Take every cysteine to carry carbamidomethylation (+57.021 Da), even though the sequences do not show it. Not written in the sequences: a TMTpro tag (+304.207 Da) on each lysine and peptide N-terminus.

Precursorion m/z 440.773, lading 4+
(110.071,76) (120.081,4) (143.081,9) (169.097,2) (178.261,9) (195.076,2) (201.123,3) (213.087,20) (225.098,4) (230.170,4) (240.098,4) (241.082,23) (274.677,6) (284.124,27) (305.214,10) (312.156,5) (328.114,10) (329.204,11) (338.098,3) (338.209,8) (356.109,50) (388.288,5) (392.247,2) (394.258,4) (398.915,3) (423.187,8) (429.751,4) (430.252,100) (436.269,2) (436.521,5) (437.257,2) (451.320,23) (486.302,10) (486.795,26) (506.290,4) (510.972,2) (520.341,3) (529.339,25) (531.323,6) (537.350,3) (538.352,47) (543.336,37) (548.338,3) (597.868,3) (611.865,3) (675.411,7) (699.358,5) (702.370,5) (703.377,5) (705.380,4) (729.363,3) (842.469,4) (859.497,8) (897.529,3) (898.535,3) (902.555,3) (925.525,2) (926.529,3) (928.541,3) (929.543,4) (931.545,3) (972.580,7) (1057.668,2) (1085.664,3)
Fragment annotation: [(451.32, "y1"), (538.35, "y2"), (675.41, "y3"), (338.21, "y3^2"), (392.25, "b1"), (274.68, "b2^2"), (859.50, "b5"), (430.25, "b5^2"), (972.58, "b6"), (486.80, "b6^2"), (1085.66, "b7"), (543.34, "b7^2"), (611.87, "b8^2"), (437.26, "b9^3"), (520.34, "y2-H2O"), (329.20, "y3-H2O^2"), (597.87, "y8-H2O^2"), (531.32, "b2-NH3"), (842.47, "b5-NH3"), (1057.67, "a7"), (436.27, "p-H2O^4"), (225.10, "int HS"), (312.16, "int PVD"), (110.07, "Imm-H"), (305.21, "intact tag"), (436.52, "p-H2O^4 M+1")]
Rank 1: SRPVDILHSK
P(correct): 0.99
Lower-ranked matches: none in contention
Modifications: only the fixed ones
Elemental formula: C66[13C]14H136N18[15N]4O21
Theoretical neutral mass: 1759.0601 Da
Explained intensity: 59%
Bonds covered: 7 of 9
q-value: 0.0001
From protein: Ermin (Ermn, Q5EBJ4)
Protein positions: 158-167
Precursor neutral mass: 1759.063 Da
Stretches of unproven order: P3-D5

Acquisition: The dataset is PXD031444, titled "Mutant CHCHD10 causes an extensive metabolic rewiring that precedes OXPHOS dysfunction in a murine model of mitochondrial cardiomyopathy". The sample derives from Mus musculus. Experimental condition: material: heart. The protein sample was treated with trypsin for digestion. The mass spectrometer used was Orbitrap Fusion Lumos, with HCD as the fragmentation method.